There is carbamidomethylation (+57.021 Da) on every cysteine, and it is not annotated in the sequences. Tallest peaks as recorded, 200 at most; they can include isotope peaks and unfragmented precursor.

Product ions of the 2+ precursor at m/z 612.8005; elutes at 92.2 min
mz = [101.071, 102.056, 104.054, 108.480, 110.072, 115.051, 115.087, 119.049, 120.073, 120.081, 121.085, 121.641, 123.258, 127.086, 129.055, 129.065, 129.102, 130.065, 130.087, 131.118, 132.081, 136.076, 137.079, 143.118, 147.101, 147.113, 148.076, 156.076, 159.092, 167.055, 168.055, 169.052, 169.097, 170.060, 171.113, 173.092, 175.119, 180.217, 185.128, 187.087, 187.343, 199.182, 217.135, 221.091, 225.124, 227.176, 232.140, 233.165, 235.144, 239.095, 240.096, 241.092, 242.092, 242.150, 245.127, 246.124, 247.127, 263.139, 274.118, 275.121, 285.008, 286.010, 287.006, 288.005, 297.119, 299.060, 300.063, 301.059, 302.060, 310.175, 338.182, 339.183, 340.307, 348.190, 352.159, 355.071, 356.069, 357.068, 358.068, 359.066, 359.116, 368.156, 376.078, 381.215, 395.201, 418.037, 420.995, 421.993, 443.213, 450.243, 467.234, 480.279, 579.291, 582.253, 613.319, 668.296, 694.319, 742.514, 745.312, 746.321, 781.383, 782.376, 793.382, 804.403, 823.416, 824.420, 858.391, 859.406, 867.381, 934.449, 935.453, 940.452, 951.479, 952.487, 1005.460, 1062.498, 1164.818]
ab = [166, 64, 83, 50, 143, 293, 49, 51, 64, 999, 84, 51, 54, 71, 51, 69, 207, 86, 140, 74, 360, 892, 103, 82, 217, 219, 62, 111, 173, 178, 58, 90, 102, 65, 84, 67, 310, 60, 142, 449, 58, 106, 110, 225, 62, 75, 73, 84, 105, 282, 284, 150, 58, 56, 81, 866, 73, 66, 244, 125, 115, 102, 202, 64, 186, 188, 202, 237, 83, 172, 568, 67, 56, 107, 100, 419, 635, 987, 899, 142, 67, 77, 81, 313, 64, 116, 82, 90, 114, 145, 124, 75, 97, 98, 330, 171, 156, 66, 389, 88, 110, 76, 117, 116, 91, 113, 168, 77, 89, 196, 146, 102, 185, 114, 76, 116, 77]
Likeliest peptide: SWQDDLVAYK
Confidence: high, 99%
Mods: none; Chemical formula: C56H81N13O18; Precursor error: +3.4 ppm; Cleavages seen: 6 of 9; Organism: Chlamydomonas reinhardtii
Fragment matches: {"101.071": "Imm-Q", "129.102": "y(1)-18", "130.087": "y(1)-17", "136.076": "Imm-Y", "137.079": "Imm-Y M+1", "147.113": "y(1)", "159.092": "Imm-W", "246.124": "a(2)", "247.127": "a(2) M+1", "274.118": "b(2)", "310.175": "y(2)", "359.116": "internal QDD", "381.215": "y(3)", "443.213": "internal DDLV", "467.234": "y(8)-18^2", "480.279": "y(4)", "745.312": "b(6)", "746.321": "b(6) M+1", "823.416": "y(7)", "934.449": "y(8)-17", "935.453": "y(8)-17 M+1", "951.479": "y(8)", "952.487": "y(8) M+1"}

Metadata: Taxon: Chlamydomonas reinhardtii. Conditions of this sample: strain: 21gr (CC-1690, mt+); genotype: wild type; material: cilia. Cleavage enzyme: trypsin. MS2 spectra: HCD, acquired on Q Exactive HF.